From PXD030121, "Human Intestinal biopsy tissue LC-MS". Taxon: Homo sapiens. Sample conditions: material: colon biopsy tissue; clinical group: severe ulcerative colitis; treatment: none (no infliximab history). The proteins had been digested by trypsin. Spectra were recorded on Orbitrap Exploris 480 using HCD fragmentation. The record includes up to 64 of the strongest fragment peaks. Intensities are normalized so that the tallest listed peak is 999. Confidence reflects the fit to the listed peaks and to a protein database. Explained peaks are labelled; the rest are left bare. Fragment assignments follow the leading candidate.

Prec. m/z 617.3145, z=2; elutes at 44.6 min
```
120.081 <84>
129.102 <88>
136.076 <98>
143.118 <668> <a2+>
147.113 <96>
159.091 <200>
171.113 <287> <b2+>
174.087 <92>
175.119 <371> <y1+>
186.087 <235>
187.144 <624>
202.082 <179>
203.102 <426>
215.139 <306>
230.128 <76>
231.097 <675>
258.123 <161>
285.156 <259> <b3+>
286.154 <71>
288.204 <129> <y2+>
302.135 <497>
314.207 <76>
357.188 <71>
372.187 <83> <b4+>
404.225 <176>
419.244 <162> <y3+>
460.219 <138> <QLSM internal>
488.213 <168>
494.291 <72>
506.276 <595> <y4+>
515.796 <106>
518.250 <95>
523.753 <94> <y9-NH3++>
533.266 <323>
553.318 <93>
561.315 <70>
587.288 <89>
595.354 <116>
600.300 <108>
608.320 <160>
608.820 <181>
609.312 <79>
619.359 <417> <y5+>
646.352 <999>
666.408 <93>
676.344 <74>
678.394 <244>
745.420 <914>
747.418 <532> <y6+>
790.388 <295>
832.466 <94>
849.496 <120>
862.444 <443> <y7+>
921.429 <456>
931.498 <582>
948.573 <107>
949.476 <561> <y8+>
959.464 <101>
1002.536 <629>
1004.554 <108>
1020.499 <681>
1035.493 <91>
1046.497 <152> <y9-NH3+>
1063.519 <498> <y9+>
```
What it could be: {"GLNSDQLSMLR": "99%"}
Calculated mass: 1232.6183 Da
Intensity explained: 32%
Neutral mass: 1232.614 Da
Order not shown by the fragments: G1-L2